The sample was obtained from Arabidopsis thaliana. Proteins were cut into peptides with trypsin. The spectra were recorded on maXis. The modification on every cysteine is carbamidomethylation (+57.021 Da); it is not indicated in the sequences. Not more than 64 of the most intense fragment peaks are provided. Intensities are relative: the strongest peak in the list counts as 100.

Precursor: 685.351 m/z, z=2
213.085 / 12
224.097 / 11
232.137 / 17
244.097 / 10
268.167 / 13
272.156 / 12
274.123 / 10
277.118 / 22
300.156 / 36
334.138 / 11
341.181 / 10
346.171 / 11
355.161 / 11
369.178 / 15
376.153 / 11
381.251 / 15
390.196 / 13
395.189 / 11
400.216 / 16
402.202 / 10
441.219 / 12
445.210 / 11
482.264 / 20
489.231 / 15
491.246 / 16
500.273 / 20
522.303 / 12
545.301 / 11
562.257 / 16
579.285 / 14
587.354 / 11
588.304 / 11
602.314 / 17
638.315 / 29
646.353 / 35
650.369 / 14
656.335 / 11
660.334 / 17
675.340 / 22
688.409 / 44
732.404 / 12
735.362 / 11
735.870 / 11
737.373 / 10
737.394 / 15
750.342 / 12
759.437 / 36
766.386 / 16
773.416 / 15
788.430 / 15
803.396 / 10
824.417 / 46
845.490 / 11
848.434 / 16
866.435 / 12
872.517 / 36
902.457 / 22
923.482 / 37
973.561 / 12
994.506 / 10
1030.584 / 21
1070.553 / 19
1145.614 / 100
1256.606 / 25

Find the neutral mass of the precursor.
Multiplying (m/z − 1.00728) by 2 gives a neutral mass of 1368.687 Da.

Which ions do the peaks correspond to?
- y3 +NEK, 390.196
- y4 +T, 491.246
- y5 +F, 638.315
- y7 +SV, 824.417
- y8 +V, 923.482
- y9 +F, 1070.553
- y11 +GE, 1256.606
- b3 +IGE, 300.156
- int. GEF, 334.138

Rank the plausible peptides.
IGEFVSVFTNEK 0.99

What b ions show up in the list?
b3.